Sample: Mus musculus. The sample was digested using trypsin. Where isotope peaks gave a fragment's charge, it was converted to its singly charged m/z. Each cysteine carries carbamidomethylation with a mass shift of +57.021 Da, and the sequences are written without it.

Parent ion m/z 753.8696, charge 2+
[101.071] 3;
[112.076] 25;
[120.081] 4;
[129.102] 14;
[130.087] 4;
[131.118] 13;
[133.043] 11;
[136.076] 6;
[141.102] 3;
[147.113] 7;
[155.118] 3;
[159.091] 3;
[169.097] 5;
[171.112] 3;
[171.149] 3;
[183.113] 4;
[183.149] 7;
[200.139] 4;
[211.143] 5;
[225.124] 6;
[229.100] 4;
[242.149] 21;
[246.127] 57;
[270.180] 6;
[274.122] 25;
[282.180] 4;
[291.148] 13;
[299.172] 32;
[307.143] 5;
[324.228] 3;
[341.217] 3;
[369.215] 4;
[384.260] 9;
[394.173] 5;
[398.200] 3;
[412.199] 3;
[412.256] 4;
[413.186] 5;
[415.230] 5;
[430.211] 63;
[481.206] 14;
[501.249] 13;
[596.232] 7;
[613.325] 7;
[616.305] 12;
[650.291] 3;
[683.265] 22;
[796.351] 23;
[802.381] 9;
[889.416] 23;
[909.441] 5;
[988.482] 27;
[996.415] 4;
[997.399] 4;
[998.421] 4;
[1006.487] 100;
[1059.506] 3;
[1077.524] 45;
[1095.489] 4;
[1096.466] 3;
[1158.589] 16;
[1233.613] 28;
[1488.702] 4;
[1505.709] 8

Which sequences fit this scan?
CLK[Formyl]APILSDSSCK
Confidence: 90%

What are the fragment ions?
y1-H2O (129.102) | y1-NH3 (130.087) | a1 (133.043) | AP-CO internal (141.102) | y1 (147.113) | AP internal (169.097) | PI-CO internal (183.149) | PI internal (211.143) | a2 (246.127) | LK[Formyl] internal (270.180) | b2 (274.122) | API internal (282.180) | y2 (307.143) | PIL internal (324.228) | LK[Formyl]A internal (341.217) | y3 (394.173) | b3-H2O (412.199) | b3-NH3 (413.186) | b3 (430.211) | y4 (481.206) | b4 (501.249) | y5 (596.232) | y6 (683.265) | y7 (796.351) | y8 (909.441) | y9-H2O (988.482) | y9 (1006.487) | y10-H2O (1059.506) | y10 (1077.524) | y11 (1233.613)

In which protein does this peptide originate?
Serine protease 1 (PRSS1, P00760, Bos taurus), residues 160 to 172.

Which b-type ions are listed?
b2, b3 and b4.

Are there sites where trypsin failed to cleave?
No missed sites.

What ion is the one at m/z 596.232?
The ion at m/z 596.232 is y5, corresponding to the last 5 residues (DSSCK), charge 1+.